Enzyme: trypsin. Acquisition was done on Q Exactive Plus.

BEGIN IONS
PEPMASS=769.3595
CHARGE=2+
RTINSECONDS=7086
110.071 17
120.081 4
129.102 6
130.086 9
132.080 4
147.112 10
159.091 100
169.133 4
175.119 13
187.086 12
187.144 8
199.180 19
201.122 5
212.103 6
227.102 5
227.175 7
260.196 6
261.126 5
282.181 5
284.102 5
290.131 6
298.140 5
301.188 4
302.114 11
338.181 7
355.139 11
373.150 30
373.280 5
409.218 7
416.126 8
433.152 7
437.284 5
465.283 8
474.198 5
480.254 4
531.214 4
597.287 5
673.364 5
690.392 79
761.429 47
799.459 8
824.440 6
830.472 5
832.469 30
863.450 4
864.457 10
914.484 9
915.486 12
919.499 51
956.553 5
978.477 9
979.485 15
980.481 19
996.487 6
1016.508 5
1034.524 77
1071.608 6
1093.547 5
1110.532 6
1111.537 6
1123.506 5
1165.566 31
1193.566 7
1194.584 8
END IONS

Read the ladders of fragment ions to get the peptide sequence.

Charge 2+ and m/z 769.3595 put the neutral mass of the precursor at 1536.704 Da.

The y series is read from the C-terminus and starts from water plus a proton (19.018):
y1 175.119: +156.101 = R
y2 338.181: +163.062 = Y
y3 409.218: +71.037 = A
y4 480.254: +71.036 = A
y6 690.392: +210.138 = possibly L/I + P (order not shown)
y7 761.429: +71.037 = A
y8 832.469: +71.040 = A
y9 919.499: +87.030 = S
y10 1034.524: +115.025 = D
y11 1165.566: +131.042 = M
Last y ion to whole peptide (MH+): 372.15 = perhaps W + W

Sequence with mass gaps: {372.15}MDSAA{210.138}AAYR.

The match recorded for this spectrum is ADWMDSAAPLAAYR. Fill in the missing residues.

- ADW: calculated 372.143, observed 372.15
- PL: calculated 210.137, observed 210.138
Total: 1536.703 Da calculated, 1536.704 Da from the precursor.

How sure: 0.99
Ions assigned: Imm-W (159.091), y1 (175.119), internal APL (282.181), internal DW (302.114), y2 (338.181), b3-H2O (355.139), b3 (373.150), y3 (409.218), internal DWM (433.152), y4 (480.254), y6-NH3 (673.364), y6 (690.392), y7 (761.429), y8 (832.469), y9 (919.499), y10-H2O (1016.508), y10 (1034.524), y11 (1165.566)